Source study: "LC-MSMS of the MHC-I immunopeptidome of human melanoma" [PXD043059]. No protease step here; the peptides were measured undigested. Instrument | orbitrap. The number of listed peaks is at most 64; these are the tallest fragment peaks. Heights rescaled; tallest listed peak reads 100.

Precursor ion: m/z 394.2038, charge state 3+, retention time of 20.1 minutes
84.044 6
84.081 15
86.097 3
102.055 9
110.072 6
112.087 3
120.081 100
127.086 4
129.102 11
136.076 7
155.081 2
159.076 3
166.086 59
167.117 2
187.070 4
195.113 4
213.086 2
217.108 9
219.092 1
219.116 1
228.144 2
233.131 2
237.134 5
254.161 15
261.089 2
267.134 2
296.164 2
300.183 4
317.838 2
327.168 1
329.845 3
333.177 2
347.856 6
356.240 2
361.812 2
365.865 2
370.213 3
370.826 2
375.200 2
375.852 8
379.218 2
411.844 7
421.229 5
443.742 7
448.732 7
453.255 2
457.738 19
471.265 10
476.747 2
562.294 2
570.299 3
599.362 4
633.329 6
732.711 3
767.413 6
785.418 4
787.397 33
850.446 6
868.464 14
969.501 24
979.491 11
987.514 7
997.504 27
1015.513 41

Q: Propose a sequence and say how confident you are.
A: RAKDKGEETF
Certainty: 0.99
Also possible: none in contention

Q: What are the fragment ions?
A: 84.044 -> Imm-E-H2O, 84.081 -> Imm-K-NH3, 102.055 -> Imm-E, 112.087 -> Imm-R-NH3, 120.081 -> Imm-F, 159.076 -> GE-CO internal, 166.086 -> y1, 187.070 -> GE internal, 228.144 -> b2, 267.134 -> y2, 300.183 -> b5++, 356.240 -> b3, 448.732 -> b8-H2O++, 453.255 -> b4-H2O, 457.738 -> b8++, 471.265 -> b4, 599.362 -> b5, 767.413 -> b7-H2O, 785.418 -> b7, 987.514 -> a9, 997.504 -> b9-H2O, 1015.513 -> b9